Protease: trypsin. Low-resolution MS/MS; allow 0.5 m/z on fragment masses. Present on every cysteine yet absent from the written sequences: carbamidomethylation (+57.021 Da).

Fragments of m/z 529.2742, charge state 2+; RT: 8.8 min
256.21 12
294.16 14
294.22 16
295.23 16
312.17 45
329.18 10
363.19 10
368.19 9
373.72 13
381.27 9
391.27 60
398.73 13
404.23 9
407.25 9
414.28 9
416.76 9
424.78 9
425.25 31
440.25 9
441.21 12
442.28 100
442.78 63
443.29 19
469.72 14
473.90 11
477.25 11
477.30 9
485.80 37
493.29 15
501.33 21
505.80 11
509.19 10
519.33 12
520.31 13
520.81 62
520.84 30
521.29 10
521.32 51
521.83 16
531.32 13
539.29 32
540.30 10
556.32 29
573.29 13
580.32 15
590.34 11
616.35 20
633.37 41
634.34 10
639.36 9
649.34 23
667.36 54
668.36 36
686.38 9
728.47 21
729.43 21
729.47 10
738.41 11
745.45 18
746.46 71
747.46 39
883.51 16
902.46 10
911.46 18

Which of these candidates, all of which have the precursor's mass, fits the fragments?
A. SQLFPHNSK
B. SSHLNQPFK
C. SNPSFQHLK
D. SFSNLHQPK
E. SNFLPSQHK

Choice B (SSHLNQPFK).

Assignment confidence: very strong
Annotation: 294.22 [y(2)] | 312.17 [b(3)] | 391.27 [y(3)] | 407.25 [b(4)-H2O] | 425.25 [b(4)] | 442.28 [y(7)++] | 485.80 [y(8)++] | 519.33 [y(4)] | 520.31 [prec-H2O++] | 539.29 [b(5)] | 540.30 [b(5) isotope] | 616.35 [y(5)-NH3] | 633.37 [y(5)] | 634.34 [y(5) isotope] | 649.34 [b(6)-H2O] | 667.36 [b(6)] | 746.46 [y(6)] | 747.46 [y(6) isotope] | 883.51 [y(7)] | 911.46 [b(8)]